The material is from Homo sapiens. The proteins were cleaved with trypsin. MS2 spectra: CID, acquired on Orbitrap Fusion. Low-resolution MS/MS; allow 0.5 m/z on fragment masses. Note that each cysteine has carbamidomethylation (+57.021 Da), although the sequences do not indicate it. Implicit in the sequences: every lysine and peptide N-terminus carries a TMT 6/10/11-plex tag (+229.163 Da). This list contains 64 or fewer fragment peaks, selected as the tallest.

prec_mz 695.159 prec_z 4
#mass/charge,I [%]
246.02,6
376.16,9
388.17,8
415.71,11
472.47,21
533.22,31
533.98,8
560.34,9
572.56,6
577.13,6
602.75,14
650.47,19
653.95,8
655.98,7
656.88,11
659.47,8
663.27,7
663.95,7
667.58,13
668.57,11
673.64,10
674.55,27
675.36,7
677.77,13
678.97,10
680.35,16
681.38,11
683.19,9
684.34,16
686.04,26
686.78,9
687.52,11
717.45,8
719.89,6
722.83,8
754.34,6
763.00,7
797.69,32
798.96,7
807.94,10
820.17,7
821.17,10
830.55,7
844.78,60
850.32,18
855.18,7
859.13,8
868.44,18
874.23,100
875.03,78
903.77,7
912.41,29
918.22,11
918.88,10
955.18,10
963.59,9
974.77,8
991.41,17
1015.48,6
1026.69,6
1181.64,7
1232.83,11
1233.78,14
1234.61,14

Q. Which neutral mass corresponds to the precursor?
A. A neutral mass of 2776.607 Da follows from (m/z − 1.00728) × 4.

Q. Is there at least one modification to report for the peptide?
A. The answer is no.

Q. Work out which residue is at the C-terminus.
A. Residue: lysine (K).

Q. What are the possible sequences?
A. SAPIQTQPEARPEAELPKK
P(correct): 0.98
Also possible: n/a

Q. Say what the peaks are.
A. 844.78 is b14-H2O++, 797.69 is y17+++, 533.22 is y10+++, 912.41 is y12++, 472.47 is y4++, 1234.61 is b10-H2O, 918.22 is b15++, 415.71 is y3++, 376.16 is y1, 388.17 is b2, 974.77 is b16++, 1181.64 is b9, 798.96 is y10++, 830.55 is y3, 572.56 is y6++, 1026.69 is y14++